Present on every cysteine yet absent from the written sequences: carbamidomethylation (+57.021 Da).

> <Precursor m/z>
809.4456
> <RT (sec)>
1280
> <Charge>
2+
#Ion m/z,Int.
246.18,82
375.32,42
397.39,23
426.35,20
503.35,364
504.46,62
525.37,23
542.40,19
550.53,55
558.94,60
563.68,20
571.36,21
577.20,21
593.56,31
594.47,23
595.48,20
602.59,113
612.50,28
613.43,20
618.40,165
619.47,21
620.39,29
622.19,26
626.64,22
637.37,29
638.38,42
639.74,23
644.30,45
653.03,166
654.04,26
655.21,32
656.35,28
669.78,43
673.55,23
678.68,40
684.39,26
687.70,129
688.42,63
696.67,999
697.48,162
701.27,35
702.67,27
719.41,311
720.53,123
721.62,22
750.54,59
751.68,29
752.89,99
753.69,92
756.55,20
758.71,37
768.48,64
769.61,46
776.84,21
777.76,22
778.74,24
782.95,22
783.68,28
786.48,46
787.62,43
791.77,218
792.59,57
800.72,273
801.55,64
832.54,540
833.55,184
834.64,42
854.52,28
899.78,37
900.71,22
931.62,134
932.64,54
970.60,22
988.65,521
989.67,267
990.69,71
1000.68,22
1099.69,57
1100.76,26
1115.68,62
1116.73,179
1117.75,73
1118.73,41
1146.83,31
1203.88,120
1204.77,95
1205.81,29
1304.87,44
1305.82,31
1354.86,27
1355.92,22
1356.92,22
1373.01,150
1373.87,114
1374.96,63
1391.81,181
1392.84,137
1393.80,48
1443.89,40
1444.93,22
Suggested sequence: IISTSQGVLTDKEAR (near certain, 99%)
Formula: C68H120N20O25
Calculated mass: 1616.8733 Da
Cleavages seen: 14 of 14
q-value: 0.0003
From protein: Small ribosomal subunit protein uS8 (rpsH, P12879)
Neutral mass: 1616.877 Da
Residues the ladder does not order: none
Matched peaks:
246.18  y(2) +AR
375.32  y(3) +E
503.35  y(4) +K
618.40  y(5) +D
719.41  y(6) +T
832.54  y(7) +L
931.62  y(8) +V
988.65  y(9) +G
1116.73  y(10) +Q
1203.88  y(11) +S
1304.87  y(12) +T
653.03  y(12) 2+
1391.81  y(13) +S
696.67  y(13) 2+
752.89  y(14) 2+ +I
786.48  b(8)
1000.68  b(10) +LT
1115.68  b(11) +D
1373.01  b(13) +KE
1443.89  b(14) +A
970.60  y(9)-H2O
1099.69  y(10)-NH3
397.39  b(4)-H2O
612.50  b(6)-H2O
768.48  b(8)-H2O
1354.86  b(13)-H2O
602.59  y(11) 2+ or a(6)
800.72  precursor-H2O 2+
504.46  y(4) iso1
619.47  y(5) iso1
720.53  y(6) iso1
833.55  y(7) iso1
932.64  y(8) iso1
989.67  y(9) iso1
1100.76  y(10)-NH3 iso1
1117.75  y(10) iso1
1204.77  y(11) iso1
1305.82  y(12) iso1
1373.87  b(13) iso1
1392.84  y(13) iso1
1444.93  b(14) iso1

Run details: Taxonomy: Bacillus subtilis subsp. subtilis str. 168. Experimental condition: strain: 168 trp+; material: cells (intracellular proteins); extract: Arg-C digest; method: LTQ Orbitrap Elite, CID. The method of fragmentation was CID. Fragment m/z values are accurate only to about 0.5.